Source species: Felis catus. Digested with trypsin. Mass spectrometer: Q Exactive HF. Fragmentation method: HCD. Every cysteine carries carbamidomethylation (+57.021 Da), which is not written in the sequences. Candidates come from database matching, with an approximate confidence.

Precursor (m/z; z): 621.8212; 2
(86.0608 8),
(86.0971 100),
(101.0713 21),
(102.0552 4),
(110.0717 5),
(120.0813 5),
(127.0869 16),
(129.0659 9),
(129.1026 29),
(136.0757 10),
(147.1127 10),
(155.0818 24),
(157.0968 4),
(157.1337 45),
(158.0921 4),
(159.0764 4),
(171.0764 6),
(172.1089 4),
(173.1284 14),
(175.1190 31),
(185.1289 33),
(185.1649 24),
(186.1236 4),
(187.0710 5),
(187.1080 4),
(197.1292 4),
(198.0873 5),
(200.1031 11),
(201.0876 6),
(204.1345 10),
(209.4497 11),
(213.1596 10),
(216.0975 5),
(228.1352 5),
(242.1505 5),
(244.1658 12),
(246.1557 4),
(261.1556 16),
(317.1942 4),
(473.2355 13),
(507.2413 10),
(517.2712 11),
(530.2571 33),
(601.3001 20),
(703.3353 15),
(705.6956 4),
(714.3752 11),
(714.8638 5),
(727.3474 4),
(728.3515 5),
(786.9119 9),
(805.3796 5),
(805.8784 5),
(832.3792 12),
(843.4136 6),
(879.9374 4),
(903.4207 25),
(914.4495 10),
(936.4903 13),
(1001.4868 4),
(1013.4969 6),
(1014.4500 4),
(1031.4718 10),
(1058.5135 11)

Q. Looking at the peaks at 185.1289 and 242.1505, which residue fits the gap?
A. A residue mass of 57.0215, that of glycine (G), matches the observed gap of 57.0216.

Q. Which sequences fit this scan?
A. LAGSAELAGPDNK
Match confidence: confident

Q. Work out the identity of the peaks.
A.
86.0971: imm(L/I)
101.0713: int. AG-28
102.0552: imm(E)
127.0869: int. GP-28
129.0659: int. AG
129.1026: y1-18
147.1127: y1
155.0818: int. GP
157.1337: a2
159.0764: int. SA
185.1289: b2
198.0873: int. AGS-18
201.0876: int. AE
216.0975: int. AGS
242.1505: b3
261.1556: y2
473.2355: y4
530.2571: y5
601.3001: y6
714.3752: y7
843.4136: y8
914.4495: y9
1001.4868: y10
1058.5135: y11
Likely co-fragmented peptide: IVQAEGEAEAAR (2+, m/z 622.30): y1 175.1190, b2 213.1596, y2 246.1557, y3 317.1942, y5 517.2712, y7 703.3353, y8 832.3792, y9 903.4207, y10 1031.4718